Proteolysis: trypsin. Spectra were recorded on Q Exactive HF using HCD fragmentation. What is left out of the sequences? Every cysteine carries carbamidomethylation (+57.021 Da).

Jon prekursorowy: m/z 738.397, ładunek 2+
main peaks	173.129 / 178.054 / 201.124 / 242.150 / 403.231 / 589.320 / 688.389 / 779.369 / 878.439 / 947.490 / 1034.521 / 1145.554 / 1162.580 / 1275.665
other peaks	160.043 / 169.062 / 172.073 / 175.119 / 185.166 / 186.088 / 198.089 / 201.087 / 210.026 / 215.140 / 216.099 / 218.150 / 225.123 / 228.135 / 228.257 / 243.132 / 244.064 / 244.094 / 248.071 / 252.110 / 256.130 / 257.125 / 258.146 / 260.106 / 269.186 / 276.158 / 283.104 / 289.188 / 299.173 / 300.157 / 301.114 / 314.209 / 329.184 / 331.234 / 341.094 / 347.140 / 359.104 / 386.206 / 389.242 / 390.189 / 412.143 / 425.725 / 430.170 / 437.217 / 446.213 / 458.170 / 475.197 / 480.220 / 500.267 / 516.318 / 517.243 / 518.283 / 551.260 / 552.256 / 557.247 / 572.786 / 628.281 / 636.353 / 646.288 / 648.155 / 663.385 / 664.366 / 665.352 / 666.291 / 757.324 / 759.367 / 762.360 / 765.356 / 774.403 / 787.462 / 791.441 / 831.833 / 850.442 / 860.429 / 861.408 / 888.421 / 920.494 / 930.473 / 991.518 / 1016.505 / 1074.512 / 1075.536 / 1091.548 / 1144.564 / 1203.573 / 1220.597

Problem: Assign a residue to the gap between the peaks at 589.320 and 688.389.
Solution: They sit 99.069 apart, and that matches valine (V) (residue mass 99.068).

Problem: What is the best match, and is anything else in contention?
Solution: TVLQSCVVAELEK
Confidence in the match: 0.99

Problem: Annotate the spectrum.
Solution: 276.16 [y2] | 389.24 [y3] | 518.28 [y4] | 589.32 [y5] | 688.39 [y6] | 787.46 [y7] | 947.49 [y8] | 1034.52 [y9] | 1162.58 [y10] | 1275.67 [y11] | 201.12 [b2] | 314.21 [b3] | 258.15 [y2-H2O] | 1016.51 [y9-H2O] | 1144.56 [y10-H2O] | 1145.55 [y10-NH3] | 572.79 [y10-H2O(2+)] | 173.13 [a2] | 198.09 [int(QS-H2O)] | 201.09 [int(AE)] | 215.14 [int(EL-CO)] | 216.10 [int(QS)] | 225.12 [int(EL-H2O)] | 242.15 [int(LQ)] | 243.13 [int(EL)] | 248.07 [int(SC)] | 260.11 [int(CV)] | 300.16 [int(VAE)] | 329.18 [int(LQS)] | 347.14 [int(SCV)] | 475.20 [int(QSCV)]

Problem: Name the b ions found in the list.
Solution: b2 and b3.

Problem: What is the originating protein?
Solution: Interferon-related developmental regulator 1-like (LOC112454929, A0A6J1PRB4, Temnothorax curvispinosus), residues 234 to 246 (not unique: other genes encoding it, 1).

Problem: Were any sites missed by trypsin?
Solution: No.